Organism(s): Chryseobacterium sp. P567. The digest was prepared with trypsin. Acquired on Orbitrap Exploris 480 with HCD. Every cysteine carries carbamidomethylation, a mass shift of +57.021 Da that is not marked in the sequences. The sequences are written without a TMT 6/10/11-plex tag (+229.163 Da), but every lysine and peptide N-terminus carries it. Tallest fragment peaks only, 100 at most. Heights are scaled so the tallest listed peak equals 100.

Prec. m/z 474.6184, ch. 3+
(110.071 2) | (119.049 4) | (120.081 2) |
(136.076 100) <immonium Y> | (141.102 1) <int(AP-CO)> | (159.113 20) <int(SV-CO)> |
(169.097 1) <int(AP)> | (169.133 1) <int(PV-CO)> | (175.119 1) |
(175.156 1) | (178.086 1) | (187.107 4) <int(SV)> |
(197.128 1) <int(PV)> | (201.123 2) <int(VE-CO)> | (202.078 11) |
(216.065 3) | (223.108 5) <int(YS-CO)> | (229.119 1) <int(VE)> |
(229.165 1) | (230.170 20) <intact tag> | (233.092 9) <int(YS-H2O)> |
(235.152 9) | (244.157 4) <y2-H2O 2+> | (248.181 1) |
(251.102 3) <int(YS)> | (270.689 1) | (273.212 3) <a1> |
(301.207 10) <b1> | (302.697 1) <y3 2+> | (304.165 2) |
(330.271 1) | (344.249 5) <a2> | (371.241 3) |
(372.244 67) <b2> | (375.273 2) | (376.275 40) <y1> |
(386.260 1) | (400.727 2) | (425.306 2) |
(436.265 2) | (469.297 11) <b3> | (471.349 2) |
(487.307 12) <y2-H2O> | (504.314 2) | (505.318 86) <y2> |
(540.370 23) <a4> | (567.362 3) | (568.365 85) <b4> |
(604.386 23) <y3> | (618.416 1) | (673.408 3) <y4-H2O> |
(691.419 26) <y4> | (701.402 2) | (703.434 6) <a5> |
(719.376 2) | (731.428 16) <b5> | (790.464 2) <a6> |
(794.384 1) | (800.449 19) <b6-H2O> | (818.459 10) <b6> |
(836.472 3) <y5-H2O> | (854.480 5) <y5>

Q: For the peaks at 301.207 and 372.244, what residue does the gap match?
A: Gap: 71.037 | Match: alanine (A) | Residue mass: 71.037

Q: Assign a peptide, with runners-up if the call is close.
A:
1) AAPVYSVEK, 99%

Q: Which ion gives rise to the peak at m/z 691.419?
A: The peak at m/z 691.419 is y4: the last 4 residues (SVEK), charge 1+.

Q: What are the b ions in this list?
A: b1, b2, b3, b4, b5 and b6.

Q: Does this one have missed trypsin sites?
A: The peptide contains none.

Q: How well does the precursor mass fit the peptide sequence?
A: Since the calculated m/z is 474.6183, the error works out to +0.1 ppm.